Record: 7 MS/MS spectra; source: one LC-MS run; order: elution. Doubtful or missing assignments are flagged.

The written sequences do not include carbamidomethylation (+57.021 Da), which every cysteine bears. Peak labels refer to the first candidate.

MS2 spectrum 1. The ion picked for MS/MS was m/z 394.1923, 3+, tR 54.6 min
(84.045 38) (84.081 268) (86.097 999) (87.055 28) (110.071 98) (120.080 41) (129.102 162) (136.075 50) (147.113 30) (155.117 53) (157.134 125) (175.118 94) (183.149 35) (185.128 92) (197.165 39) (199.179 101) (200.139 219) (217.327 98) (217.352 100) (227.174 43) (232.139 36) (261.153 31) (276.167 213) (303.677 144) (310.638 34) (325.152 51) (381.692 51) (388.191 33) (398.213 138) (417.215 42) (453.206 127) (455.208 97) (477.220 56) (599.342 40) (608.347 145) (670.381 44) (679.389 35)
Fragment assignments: -
Best candidate: unidentified
A peptide near this m/z would explain some peaks: KVEELALLAPLHNK/4 at m/z 394.49, with y1 = 147.113, y3 = 398.213, b5 = 599.342, y5 = 608.347, b6 = 670.381, y6 = 679.389

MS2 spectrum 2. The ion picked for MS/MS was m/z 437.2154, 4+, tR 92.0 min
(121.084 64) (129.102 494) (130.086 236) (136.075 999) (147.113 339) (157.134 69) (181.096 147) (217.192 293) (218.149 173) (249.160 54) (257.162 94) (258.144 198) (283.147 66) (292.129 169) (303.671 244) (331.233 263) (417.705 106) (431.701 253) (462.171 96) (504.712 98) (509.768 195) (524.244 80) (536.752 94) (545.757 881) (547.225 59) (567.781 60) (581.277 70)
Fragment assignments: -
Best candidate: none found

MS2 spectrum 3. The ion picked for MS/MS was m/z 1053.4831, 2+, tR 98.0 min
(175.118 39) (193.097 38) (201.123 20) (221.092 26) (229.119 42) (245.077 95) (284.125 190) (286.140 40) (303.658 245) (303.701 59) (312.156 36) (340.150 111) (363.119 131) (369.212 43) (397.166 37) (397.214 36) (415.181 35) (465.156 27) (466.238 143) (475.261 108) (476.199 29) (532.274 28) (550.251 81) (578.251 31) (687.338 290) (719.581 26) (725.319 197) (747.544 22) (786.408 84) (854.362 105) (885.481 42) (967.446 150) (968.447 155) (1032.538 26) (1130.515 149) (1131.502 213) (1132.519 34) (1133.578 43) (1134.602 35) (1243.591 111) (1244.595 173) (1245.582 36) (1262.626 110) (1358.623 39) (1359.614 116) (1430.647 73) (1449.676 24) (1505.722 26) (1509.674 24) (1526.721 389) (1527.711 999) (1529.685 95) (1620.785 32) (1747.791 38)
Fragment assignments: -
Best candidate: no peptide assigned
A peptide near this m/z would explain some peaks: EDLGYPADLYLEGSDQYR/2 at m/z 1052.48, with y1 = 175.118, b2 = 245.077, b4 = 415.181, y3 = 466.238, y6 = 725.319, y7 = 854.362, y8 = 967.446, y9 = 1130.515, y10 = 1243.591, y11 = 1358.623, y13 = 1526.721

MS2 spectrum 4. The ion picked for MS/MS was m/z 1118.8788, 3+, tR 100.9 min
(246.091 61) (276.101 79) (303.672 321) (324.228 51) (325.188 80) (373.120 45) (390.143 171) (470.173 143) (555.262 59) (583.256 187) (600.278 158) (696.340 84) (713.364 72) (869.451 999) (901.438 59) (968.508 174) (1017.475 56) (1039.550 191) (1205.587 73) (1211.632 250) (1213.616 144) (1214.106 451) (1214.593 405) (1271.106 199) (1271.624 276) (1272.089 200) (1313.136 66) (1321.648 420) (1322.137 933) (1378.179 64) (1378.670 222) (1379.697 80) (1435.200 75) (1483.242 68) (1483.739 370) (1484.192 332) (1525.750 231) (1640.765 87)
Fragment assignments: -
Best candidate: unknown

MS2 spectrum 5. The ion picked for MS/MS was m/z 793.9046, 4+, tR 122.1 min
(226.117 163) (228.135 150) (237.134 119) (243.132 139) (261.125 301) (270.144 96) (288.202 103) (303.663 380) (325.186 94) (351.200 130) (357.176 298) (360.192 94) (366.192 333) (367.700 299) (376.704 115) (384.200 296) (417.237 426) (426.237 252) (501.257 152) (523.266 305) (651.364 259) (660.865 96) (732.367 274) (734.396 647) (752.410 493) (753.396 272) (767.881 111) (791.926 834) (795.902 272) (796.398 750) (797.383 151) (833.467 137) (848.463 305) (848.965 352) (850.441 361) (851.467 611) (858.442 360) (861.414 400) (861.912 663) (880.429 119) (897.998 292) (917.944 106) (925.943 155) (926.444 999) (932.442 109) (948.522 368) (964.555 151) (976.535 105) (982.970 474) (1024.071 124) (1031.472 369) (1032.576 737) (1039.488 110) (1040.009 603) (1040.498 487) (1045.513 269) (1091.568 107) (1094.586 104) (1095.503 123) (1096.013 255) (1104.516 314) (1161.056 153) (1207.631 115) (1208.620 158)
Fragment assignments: -
Best candidate: none found

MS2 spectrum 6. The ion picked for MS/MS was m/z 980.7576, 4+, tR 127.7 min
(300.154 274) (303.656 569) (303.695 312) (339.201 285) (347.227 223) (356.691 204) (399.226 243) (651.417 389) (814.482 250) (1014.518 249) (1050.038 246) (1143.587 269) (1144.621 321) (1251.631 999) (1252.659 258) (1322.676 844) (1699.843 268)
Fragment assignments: -
Best candidate: no confident match

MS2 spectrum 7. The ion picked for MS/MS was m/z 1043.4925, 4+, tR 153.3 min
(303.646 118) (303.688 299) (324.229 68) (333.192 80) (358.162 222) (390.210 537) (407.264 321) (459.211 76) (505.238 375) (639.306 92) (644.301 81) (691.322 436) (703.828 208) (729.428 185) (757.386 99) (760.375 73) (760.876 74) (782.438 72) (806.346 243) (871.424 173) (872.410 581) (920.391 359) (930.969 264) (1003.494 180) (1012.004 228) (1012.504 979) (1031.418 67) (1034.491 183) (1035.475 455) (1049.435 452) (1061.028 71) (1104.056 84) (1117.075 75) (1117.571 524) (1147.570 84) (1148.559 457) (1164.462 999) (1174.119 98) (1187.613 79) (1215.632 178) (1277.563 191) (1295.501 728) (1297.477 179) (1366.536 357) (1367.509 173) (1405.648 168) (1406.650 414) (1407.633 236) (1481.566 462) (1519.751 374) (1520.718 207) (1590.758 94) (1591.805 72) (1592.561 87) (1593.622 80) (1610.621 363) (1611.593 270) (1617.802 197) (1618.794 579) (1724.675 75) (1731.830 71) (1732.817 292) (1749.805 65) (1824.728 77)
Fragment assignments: -
Best candidate: unassigned
A peptide near this m/z would explain some peaks: RSAAEQIDYIEELVNKYPIITIEDAMDENDWDGWK/4 at m/z 1043.25, with y2 = 333.192, y3 = 390.210, y4 = 505.238, y5 = 691.322, y6 = 806.346, b8 = 871.424, y7 = 920.391, b9 = 1034.491, y8 = 1049.435, b10 = 1147.570, y9 = 1164.462, y10 = 1295.501, y11 = 1366.536, y12 = 1481.566, b14 = 1617.802, y15 = 1824.728

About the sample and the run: Origin (species): Streptococcus mutans serotype C. The sample: material: cytoplasmic membrane; medium: Terleckyj defined medium; genotype: wild type. Protease: trypsin. Data acquired on Q Exactive HF.